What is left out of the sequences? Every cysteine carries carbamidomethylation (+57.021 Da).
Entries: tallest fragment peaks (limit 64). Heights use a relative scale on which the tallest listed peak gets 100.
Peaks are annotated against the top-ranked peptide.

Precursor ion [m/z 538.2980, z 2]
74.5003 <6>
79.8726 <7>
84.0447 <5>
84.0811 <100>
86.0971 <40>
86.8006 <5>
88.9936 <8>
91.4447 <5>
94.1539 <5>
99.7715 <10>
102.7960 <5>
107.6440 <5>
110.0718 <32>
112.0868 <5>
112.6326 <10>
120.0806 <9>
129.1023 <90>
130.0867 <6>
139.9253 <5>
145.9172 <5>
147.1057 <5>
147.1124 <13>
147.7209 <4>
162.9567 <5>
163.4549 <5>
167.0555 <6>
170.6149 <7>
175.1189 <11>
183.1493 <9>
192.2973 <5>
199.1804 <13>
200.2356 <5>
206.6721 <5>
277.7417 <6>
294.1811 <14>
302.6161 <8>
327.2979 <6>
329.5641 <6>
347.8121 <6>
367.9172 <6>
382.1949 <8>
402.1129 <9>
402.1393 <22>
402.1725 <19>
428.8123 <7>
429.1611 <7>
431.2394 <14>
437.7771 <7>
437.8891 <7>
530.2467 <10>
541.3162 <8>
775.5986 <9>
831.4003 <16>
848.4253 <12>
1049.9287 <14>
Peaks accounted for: {"147.1124": "y1 +K", "294.1811": "y2 +F", "431.2394": "y3 +H", "848.4253": "y7", "129.1023": "y1-H2O", "130.0867": "y1-NH3", "831.4003": "y7-NH3", "84.0447": "immonium Q-NH3", "84.0811": "immonium K-NH3", "110.0718": "immonium H", "120.0806": "immonium F"}
Peptide: KVQTSTHFK (near certain)
PTMs: none | Molecular formula: C48H78N14O14 | Monoisotopic mass: 1074.5822 Da | Mass error: -0.7 ppm | Share of listed intensity explained: 46% | Bond coverage: 4 of 8 | Observed mass: 1074.581 Da

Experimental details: Sample from Schistosoma mansoni. The sample: material: esophageal fragment; time: adult, 45 days after mouse infection. Proteins were digested with trypsin.